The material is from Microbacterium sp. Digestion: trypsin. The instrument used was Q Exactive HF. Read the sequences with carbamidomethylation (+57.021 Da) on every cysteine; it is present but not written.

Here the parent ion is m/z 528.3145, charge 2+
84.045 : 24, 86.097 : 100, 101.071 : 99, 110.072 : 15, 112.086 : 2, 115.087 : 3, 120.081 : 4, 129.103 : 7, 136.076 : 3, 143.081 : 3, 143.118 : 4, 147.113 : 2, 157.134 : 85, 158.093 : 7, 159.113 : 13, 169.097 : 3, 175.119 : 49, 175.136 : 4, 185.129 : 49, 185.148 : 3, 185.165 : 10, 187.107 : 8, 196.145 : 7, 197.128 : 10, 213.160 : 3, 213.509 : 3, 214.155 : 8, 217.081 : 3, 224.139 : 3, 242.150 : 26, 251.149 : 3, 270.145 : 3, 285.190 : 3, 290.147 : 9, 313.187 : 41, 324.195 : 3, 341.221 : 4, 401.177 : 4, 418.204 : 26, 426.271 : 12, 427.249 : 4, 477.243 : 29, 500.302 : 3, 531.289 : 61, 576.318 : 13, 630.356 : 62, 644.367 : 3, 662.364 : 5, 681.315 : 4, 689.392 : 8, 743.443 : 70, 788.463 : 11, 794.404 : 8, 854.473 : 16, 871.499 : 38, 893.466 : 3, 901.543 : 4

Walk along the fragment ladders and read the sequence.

Given a precursor m/z of 528.3145 and a charge of 2+, the neutral mass equals 1054.614 Da.

Stepping through the y ions from the C-terminus, beginning from water plus a proton (19.018):
y1 175.119: +156.101 = R
y2 290.147: +115.028 = D
y3 418.204: +128.057 = Q
y4 531.289: +113.085 = L/I
y5 630.356: +99.067 = V
y6 743.443: +113.087 = L/I
y7 871.499: +128.056 = Q
From the last y ion to the whole peptide (MH+): 184.12 = a mass that would fit A + L/I

b series from the N-terminal end, starting value H+ (1.007):
b2 185.129: +184.122 = a mass that would fit A + L/I
b3 313.187: +128.058 = Q
b4 426.271: +113.084 = L/I

What the steps support is [gap 184.122]QLVLQDR; they leave the rest open. Each L may be isoleucine.

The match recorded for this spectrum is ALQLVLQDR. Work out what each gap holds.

184.122 Da is AL, whose residues add up to 184.121.
Total: 1054.613 Da calculated, 1054.614 Da from the precursor.

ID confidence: 99%
Marked peaks:
  175.12 y1+
  290.15 y2+
  418.20 y3+
  531.29 y4+
  630.36 y5+
  743.44 y6+
  871.50 y7+
  185.13 b2+
  313.19 b3+
  426.27 b4+
  158.09 y1-NH3+
  401.18 y3-NH3+
  854.47 y7-NH3+
  427.25 y7-H2O++
  157.13 a2+
  285.19 a3+
  185.17 internal LV-CO
  213.16 internal LV
  214.16 internal LQ-CO
  242.15 internal LQ
  341.22 internal QLV
  84.05 imm(Q-NH3)
  86.10 imm(L/I)
  101.07 imm(Q)
  112.09 imm(R-NH3)
Probable second peptide in the scan: VSEIDHIVLVGGSTR [z=3] - b2+ 187.11, y5+ 477.24, y7+ 689.39, y8+ 788.46, b7+ 794.40, y9+ 901.54